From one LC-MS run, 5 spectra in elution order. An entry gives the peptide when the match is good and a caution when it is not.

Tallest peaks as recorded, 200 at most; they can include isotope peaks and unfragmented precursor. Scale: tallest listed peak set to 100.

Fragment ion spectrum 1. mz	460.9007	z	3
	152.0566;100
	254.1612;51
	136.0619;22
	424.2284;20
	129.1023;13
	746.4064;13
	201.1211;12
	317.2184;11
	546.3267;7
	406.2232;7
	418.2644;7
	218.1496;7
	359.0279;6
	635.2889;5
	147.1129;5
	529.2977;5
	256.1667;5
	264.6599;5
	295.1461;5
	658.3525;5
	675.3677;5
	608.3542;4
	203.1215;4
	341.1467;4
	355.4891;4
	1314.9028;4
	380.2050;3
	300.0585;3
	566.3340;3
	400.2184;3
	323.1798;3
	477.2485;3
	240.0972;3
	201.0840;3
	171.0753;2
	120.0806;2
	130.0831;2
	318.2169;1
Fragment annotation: 147.1129 is y1+ +K, 218.1496 is y2+ +A, 317.2184 is y3+ +V, 418.2644 is y4+ +T, 546.3267 is y5+ +Q, 675.3677 is y6+ +E, 746.4064 is y7+ +A, 254.1612 is b2+ +RP, 635.2889 is b5+ +S[+79.9663]TI, 129.1023 is y1-H2O+, 201.1211 is y2-NH3+, 529.2977 is y5-NH3+, 264.6599 is y5-H2O++, 323.1798 is b3-H3PO4+, 424.2284 is b4-H3PO4+, 608.3542 is b6-H3PO4+, 400.2184 is internal QTVA
Putative IDs:
- RPS[+79.9663]TIAEQTVAK | 85%
- RPST[+79.9663]IAEQTVAK | 15%
Positional isomers that this scan does not fully resolve.

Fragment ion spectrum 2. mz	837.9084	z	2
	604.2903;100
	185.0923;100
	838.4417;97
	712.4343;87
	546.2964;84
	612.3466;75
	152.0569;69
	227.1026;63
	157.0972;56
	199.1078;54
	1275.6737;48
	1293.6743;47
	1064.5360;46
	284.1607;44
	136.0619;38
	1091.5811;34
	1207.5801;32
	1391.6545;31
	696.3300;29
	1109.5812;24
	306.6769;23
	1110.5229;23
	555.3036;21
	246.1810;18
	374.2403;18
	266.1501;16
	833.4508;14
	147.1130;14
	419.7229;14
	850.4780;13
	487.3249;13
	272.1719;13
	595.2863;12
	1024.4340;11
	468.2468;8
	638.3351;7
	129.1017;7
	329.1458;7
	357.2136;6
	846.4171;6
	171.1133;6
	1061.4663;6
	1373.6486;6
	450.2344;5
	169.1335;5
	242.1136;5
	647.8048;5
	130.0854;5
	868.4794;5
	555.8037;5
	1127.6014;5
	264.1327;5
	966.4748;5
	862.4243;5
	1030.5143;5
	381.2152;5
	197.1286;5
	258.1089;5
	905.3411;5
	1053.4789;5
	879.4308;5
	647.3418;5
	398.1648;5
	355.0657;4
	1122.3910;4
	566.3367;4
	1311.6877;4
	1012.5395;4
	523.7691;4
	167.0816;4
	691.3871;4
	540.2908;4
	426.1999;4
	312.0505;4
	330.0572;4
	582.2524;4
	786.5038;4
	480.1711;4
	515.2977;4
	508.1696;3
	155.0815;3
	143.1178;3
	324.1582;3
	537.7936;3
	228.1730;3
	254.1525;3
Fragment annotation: 147.1130 is y1+ +K, 246.1810 is y2+ +V, 374.2403 is y3+ +Q, 487.3249 is y4+ +L, 712.4343 is y6+ +PQ, 879.4308 is y7+ +S[+79.9663], 966.4748 is y8+ +S, 1110.5229 is y10+ +GS, 1207.5801 is y11+ +P, 604.2903 is y11++, 647.8048 is y12++ +S, 1391.6545 is y13+ +P, 696.3300 is y13++, 185.0923 is b2+ +SP, 284.1607 is b3+ +V, 381.2152 is b4+ +P, 468.2468 is b5+ +S, 129.1017 is y1-H2O+, 130.0854 is y1-NH3+, 228.1730 is y2-H2O+, 357.2136 is y3-NH3+, 868.4794 is y8-H3PO4+, 1012.5395 is y10-H3PO4+, 1109.5812 is y11-H3PO4+, 555.3036 is y11-H3PO4++, 595.2863 is y11-H2O++, 1293.6743 is y13-H3PO4+, 1373.6486 is y13-H2O+, 647.3418 is y13-H3PO4++, 167.0816 is b2-H2O+, 266.1501 is b3-H2O+, 450.2344 is b5-H2O+, 157.0972 is a2+, 155.0815 is internal PG, 169.1335 is internal PV-CO, 197.1286 is internal PV, 242.1136 is internal SPG, 329.1458 is internal SPGS, 426.1999 is internal PSPGS, 555.8037 is y11-H3PO4++ M+1
Putative IDs:
- SPVPSPGSSS[+79.9663]PQLQVK | 95%

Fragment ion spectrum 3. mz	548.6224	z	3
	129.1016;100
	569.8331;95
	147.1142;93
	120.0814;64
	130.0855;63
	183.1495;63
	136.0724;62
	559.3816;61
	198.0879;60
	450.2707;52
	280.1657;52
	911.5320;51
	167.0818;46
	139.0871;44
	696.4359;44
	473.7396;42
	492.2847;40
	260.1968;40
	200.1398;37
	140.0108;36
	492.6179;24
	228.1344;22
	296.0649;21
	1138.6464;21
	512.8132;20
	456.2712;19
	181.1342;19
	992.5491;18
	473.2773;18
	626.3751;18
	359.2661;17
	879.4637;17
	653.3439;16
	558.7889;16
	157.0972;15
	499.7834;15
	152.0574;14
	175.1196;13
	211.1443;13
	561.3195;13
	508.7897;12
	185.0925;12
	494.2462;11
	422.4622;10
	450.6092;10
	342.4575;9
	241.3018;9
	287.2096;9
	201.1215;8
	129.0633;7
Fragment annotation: 147.1142 is y1+ +K, 260.1968 is y2+ +I, 359.2661 is y3+ +V, 559.3816 is y5+ +SL, 696.4359 is y6+ +H, 911.5320 is y8+ +SQ, 456.2712 is y8++, 512.8132 is y9++ +L, 569.8331 is y10++ +N, 626.3751 is y11++ +I, 450.2707 is y12+++ +P, 296.0649 is b3+ +AGS[+79.9663], 129.1016 is y1-H2O+, 130.0855 is y1-NH3+, 561.3195 is y10-NH3++, 198.0879 is b3-H3PO4+, 183.1495 is internal PI-CO, 200.1398 is internal IN-CO, 201.1215 is internal LS, 211.1443 is internal PI, 228.1344 is internal IN, 450.6092 is y12+++ M+1
Putative IDs:
- AGS[+79.9663]PINLSQHSLVIK | 99%

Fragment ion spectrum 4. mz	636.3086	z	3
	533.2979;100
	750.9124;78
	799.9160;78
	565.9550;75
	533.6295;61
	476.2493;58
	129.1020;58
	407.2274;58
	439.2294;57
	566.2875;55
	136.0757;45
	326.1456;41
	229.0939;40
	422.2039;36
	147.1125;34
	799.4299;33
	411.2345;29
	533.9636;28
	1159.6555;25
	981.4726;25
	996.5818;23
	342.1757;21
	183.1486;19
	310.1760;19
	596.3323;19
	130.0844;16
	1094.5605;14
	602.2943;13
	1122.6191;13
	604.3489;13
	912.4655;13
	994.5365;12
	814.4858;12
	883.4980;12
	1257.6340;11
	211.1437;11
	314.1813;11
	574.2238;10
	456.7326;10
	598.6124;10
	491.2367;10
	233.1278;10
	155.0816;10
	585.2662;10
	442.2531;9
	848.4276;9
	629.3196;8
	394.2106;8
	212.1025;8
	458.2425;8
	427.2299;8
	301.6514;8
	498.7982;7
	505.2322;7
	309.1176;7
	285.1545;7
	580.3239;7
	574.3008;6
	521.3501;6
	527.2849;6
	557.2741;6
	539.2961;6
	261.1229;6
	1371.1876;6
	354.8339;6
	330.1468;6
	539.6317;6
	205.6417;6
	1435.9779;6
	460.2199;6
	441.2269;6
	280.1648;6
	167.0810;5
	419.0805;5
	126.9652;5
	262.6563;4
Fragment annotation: 147.1125 is y1+ +K, 310.1760 is y2+ +Y, 407.2274 is y3+ +P, 574.2238 is y4+ +S[+79.9663], 912.4655 is y7+ +PLK, 456.7326 is y7++, 598.6124 is y15+++, 211.1437 is b2+ +IP, 439.2294 is b5+ +GGN, 129.1020 is y1-H2O+, 130.0844 is y1-NH3+, 476.2493 is y4-H3PO4+, 604.3489 is y5-H3PO4+, 814.4858 is y7-H3PO4+, 981.4726 is y8-H3PO4+, 1094.5605 is y9-H3PO4+, 1257.6340 is y10-H3PO4+, 629.3196 is y10-H3PO4++, 848.4276 is y15-H3PO4++, 422.2039 is b5-NH3+, 994.5365 is b10-H3PO4+, 183.1486 is a2+, 411.2345 is a5+, 155.0816 is internal PG, 212.1025 is internal PGG, 229.0939 is internal GGN, 233.1278 is internal PY-CO, 261.1229 is internal PY, 285.1545 is internal GNI, 326.1456 is internal PGGN, 342.1757 is internal GGNI, 602.2943 is internal PGGNIY, 136.0757 is immonium Y
Putative IDs:
- IPGGNIYIS[+79.9663]PLKS[+79.9663]PYK | 98%

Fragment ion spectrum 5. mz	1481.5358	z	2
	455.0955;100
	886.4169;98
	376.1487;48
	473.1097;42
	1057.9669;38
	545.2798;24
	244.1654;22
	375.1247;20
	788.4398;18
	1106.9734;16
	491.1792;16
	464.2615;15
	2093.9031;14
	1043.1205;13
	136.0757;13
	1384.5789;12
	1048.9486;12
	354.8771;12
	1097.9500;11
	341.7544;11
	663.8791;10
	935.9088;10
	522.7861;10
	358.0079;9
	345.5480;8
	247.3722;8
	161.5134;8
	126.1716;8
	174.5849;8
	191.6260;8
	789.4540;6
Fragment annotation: 244.1654 is y2+ +PK, 886.4169 is y7+, 464.2615 is y4-H3PO4+, 788.4398 is y7-H3PO4+, 376.1487 is internal DPY, 491.1792 is internal DPYD, 136.0757 is immonium Y
Putative IDs:
- DGDSY[+79.9663]DPYDFSDTEEEMPQVHT[+79.9663]PK | 20%
- DGDS[+79.9663]YDPYDFSDTEEEMPQVHT[+79.9663]PK | 15%
- DGDSYDPYDFS[+79.9663]DTEEEMPQVHT[+79.9663]PK | 10%
- DGDSYDPYDFSDT[+79.9663]EEEMPQVHT[+79.9663]PK | 5%
Positional isomers that this scan does not fully resolve.

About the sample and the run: The sample under study is from Homo sapiens. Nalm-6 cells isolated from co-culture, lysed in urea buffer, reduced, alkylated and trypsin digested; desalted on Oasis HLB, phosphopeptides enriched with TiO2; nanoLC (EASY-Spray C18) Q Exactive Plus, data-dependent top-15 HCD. The sample: strain: Nalm-6; material: leukaemia cells isolated from co-culture; health: acute lymphoblastic leukaemia; medium: RPMI 1640 with 10% FBS; extract: phosphopeptides (TiO2 enrichment). Proteins were subjected to digestion with trypsin.